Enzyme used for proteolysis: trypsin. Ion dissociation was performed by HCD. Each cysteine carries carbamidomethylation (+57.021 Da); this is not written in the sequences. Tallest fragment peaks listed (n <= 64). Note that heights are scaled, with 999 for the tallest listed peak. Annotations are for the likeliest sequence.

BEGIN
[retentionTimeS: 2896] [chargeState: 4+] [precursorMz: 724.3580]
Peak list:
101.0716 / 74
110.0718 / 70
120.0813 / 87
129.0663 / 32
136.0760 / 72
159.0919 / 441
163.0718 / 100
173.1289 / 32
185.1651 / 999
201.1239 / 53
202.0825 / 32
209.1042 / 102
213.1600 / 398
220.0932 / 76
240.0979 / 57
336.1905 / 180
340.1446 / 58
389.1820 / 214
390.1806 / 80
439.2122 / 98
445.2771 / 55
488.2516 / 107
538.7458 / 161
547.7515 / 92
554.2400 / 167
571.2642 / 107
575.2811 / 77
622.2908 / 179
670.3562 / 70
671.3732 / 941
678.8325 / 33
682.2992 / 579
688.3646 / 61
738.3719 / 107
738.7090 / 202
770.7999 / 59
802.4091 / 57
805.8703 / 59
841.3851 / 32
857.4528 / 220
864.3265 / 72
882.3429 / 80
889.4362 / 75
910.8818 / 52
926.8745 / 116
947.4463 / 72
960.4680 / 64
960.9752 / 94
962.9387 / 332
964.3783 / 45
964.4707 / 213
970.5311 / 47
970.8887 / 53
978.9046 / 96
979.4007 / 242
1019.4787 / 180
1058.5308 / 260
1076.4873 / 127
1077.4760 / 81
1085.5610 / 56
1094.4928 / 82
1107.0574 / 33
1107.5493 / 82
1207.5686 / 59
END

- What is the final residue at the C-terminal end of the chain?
  Lysine [K].

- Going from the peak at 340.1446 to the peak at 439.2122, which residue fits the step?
  With a residue mass of 99.0684, valine (V) matches the gap of 99.0676.

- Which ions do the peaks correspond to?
  445.2771 = y4, 671.3732 = y6 +PE, 336.1905 = y6^2, 857.4528 = y7 +W, 970.5311 = y8 +L, 1085.5610 = y9 +D, 960.4680 = y16^2, 1058.5308 = y18^2 +PV, 1107.0574 = y19^2 +P, 738.3719 = y19^3, 209.1042 = b2 +HA, 340.1446 = b3 +M, 439.2122 = b4 +V, 554.2400 = b5 +D, 682.2992 = b6 +Q, 390.1806 = b7^2 +P, 805.8703 = b14^2, 962.9387 = b17^2 +AQD, 1019.4787 = b18^2 +L, 173.1289 = internal VT-28, 201.1239 = internal VT, 101.0716 = imm(Q), 110.0718 = imm(H), 120.0813 = imm(F), 136.0760 = imm(Y), 159.0919 = imm(W), 738.7090 = y19^3 M+1, 960.9752 = y16^2 M+1, 1107.5493 = y19^2 M+1

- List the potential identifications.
  HAMVDQPPVTYSHFAQDLWPEQGIK
Reliability: 99%
Close rivals: none close